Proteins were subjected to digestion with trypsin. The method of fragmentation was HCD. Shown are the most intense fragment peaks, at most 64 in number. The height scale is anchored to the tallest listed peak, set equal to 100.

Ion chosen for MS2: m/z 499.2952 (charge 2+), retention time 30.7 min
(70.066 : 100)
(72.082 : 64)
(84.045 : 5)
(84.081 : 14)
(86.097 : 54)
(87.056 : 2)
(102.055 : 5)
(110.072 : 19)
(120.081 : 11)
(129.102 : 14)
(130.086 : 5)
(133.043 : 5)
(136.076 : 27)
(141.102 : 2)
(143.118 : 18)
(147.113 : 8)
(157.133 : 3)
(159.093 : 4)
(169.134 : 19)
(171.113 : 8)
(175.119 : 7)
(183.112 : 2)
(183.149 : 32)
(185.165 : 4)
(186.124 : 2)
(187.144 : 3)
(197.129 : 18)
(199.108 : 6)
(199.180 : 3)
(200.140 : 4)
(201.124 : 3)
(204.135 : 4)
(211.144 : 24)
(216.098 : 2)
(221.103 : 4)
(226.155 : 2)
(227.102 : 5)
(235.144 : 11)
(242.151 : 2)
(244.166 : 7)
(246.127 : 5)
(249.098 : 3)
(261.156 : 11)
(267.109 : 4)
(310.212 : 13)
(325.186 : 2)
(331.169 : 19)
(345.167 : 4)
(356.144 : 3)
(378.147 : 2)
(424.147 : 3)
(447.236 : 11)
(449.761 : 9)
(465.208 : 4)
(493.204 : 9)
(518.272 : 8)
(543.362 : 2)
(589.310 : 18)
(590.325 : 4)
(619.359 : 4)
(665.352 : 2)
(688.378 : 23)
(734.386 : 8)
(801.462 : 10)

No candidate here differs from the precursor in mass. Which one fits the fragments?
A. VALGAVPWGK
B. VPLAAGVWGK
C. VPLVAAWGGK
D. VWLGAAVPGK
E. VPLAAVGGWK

Which one? C, VPLVAAWGGK. The counts of b and y ions that match are 4 for A, 7 for B, 11 for C, 3 for D and 7 for E.

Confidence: 99%
Ions assigned:
70.066: imm. P
72.082: imm. V
84.081: imm. K-NH3
86.097: imm. L/I
129.102: y1-H2O
130.086: y1-NH3
143.118: int. VA-CO
147.113: y1
159.093: imm. W
169.134: a2
171.113: int. VA
183.149: int. PL-CO
186.124: y2-H2O
197.129: b2
204.135: y2
211.144: int. PL
242.151: int. VAA
261.156: y3
310.212: b3
447.236: y4
449.761: y9++
518.272: y5
589.310: y6
688.378: y7
801.462: y8